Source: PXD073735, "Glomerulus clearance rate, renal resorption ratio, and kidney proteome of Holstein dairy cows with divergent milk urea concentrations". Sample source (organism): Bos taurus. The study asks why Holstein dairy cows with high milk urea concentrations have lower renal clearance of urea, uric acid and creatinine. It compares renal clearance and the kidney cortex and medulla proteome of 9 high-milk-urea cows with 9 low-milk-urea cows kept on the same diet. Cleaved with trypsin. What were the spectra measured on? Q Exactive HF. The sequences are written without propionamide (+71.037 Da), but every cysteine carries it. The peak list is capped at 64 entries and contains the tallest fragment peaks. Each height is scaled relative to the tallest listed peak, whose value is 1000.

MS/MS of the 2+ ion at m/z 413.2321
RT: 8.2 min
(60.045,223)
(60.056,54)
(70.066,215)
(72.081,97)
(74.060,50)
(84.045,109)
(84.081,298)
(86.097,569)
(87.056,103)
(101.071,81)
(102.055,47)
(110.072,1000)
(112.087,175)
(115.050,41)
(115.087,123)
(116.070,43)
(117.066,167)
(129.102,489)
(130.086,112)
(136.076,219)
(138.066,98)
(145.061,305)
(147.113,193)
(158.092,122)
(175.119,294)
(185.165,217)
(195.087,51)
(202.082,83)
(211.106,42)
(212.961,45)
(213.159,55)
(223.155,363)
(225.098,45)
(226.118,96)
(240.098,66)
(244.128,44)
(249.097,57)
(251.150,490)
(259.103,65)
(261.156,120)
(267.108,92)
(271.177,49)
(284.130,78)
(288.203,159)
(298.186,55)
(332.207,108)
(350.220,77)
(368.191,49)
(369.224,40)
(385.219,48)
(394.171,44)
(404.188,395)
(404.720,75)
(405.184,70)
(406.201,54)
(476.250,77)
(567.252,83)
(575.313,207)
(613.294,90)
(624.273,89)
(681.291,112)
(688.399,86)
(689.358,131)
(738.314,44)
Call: HLVSQNK (prob. 99%)
Chemical formula: C35H60N12O11
Precursor mass error: -1.0 ppm
Explained intensity: 52%
Backbone bonds with an ion: 5 of 6
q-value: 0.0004
Taxon: Bos taurus
Observed mass: 824.450 Da
Order taken from the database: S4-Q5
Fragment matches:
ion	m/z
imm. S	60.045
imm. V	72.081
imm. Q-NH3	84.045
imm. K-NH3	84.081
imm. L/I	86.097
imm. N	87.056
imm. Q	101.071
imm. H	110.072
y1-H2O	129.102
y1-NH3	130.086
y1	147.113
a2	223.155
y2-NH3	244.128
b2	251.150
y2	261.156
b3-H2O	332.207
b3	350.220
parent-NH3++	404.720
y4	476.250
y5	575.313
y6	688.399